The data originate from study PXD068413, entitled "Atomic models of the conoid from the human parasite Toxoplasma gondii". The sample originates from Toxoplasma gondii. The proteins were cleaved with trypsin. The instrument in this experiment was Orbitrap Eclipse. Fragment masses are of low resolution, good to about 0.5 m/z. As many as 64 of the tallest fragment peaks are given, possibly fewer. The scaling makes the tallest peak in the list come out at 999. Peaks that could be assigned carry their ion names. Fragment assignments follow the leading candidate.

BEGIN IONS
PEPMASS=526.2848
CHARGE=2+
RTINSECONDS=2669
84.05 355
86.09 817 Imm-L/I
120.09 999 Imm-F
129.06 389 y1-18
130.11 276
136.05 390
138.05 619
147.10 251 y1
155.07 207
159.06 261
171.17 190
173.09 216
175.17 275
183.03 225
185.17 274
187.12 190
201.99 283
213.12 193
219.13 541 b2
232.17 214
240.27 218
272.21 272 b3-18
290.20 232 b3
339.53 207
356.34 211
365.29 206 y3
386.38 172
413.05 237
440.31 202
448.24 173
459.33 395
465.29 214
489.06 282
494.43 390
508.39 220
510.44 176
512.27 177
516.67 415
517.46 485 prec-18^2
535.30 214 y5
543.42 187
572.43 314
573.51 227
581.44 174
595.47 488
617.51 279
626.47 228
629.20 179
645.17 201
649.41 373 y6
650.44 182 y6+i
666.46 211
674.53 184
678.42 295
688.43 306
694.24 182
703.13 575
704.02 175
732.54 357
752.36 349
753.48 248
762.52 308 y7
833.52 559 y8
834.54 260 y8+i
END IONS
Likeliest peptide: AM(ox)ALNGIAFK
Certainty: 99%
Theoretical neutral mass: 1050.5532 Da; Intensity explained: 32%; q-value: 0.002; Source protein: Splicing factor, CC1 family protein (TGME49_312530, A0A125YMG0); Protein's organism: Toxoplasma gondii; Precursor neutral mass: 1050.555 Da; Order not fixed by the main ion series: A1-M2, G6-I7, A8-F9